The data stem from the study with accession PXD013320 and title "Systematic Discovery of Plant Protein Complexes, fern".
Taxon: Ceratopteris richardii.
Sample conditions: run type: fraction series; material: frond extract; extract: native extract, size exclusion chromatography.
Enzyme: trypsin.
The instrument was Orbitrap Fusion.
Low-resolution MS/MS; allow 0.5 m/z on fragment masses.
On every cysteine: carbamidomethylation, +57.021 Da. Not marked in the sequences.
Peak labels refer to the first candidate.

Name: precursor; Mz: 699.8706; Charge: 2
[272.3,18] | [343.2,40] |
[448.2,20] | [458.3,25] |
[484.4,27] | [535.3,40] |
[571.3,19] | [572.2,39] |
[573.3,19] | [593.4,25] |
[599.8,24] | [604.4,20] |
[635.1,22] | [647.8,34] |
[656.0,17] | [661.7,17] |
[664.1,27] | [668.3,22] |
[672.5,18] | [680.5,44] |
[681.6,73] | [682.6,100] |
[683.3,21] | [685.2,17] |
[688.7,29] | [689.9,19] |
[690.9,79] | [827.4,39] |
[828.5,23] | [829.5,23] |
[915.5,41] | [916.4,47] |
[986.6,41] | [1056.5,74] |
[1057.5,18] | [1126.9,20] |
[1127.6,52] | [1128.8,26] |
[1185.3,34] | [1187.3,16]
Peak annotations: y2 +PR 272.3 | y3 +A 343.2 | y5 +TQ 572.2 | y7 +QQ 828.5 | y8 +S 915.5 | y8²⁺ 458.3 | y9 +A 986.6 | y11²⁺ +VL 599.8 | b5 484.4 | b6 +S 571.3 | b8 +QQ 827.4 | b10 +TQ 1056.5 | b11 +A 1127.6 | precursor-H2O²⁺ 690.9 | y5 isotope 573.3 | b10 isotope 1057.5 | b11 isotope 1128.8
Putative IDs: {"AEVLASQQTQAPR": "99%"}
Modified residues: none | Elemental formula: C58H99N19O21 | Theoretical neutral mass: 1397.7263 Da | Precursor error: +0.3 ppm | Explained intensity: 46% | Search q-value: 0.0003 | Protein: HECT-type E3 ubiquitin transferase (KP509_29G011900, A0A8T2R5R0) | Taxon: Ceratopteris richardii | Neutral mass: 1397.727 Da